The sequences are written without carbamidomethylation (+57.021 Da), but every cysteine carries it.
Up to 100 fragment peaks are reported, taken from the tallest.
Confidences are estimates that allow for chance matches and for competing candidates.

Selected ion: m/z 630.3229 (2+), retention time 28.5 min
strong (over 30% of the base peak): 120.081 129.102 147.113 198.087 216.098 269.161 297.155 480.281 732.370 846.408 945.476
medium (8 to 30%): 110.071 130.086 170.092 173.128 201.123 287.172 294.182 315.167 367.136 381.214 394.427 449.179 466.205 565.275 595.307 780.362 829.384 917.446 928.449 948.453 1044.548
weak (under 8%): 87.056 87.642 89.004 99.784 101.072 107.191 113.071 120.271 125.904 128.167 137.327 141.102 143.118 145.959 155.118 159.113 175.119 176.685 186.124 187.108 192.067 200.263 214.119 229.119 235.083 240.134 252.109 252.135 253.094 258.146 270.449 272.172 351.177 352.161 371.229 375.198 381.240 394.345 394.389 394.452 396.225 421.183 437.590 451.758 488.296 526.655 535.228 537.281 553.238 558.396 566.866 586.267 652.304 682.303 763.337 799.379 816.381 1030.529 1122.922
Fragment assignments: y1 +K = 147.113 | y2 +F = 294.182 | y3 +S = 381.214 | y4 +V = 480.281 | y5 +D = 595.307 | y6 +H = 732.370 | y7 +N = 846.408 | y8 +V = 945.476 | y9 +V = 1044.548 | b3 +GGT = 216.098 | b4 +V = 315.167 | b8 = 780.362 | y1-H2O = 129.102 | y1-NH3 = 130.086 | y7-NH3 = 829.384 | y8-NH3 = 928.449 | b3-H2O = 198.087 | b4-H2O = 297.155 | b5-H2O = 396.225 | b8-NH3 = 763.337 | b10-H2O = 948.453 | a2 = 87.056 | a4 = 287.172 | internal VS-CO = 159.113 | internal TV-CO = 173.128 | internal VN-CO = 186.124 | internal VS = 187.108 | internal TV = 201.123 | internal VN = 214.119 | internal GTV-H2O = 240.134 | internal NH = 252.109 | internal HD = 253.094 | internal GTV = 258.146 | internal VNH = 351.177 | internal HDV = 352.161 | internal NHD = 367.136 | internal VNHD = 466.205 | imm(H) = 110.071 | imm(F) = 120.081
Putative peptide: GGTVVNHDVSFK, probability 99%
Modified residues: none
Chemical formula: C55H86N16O18
Precursor error: +0.5 ppm
Share of listed intensity explained: 72%
Bonds covered: 9 of 11
From protein: dihydropyrimidinase (A0A3Q0KI64)
Residues: 15-26
Species: Schistosoma mansoni
Neutral mass: 1258.631 Da

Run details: Source species: Schistosoma mansoni. Sample details: material: esophageal fragment; time: adult, 45 days after mouse infection. Cleaved with trypsin.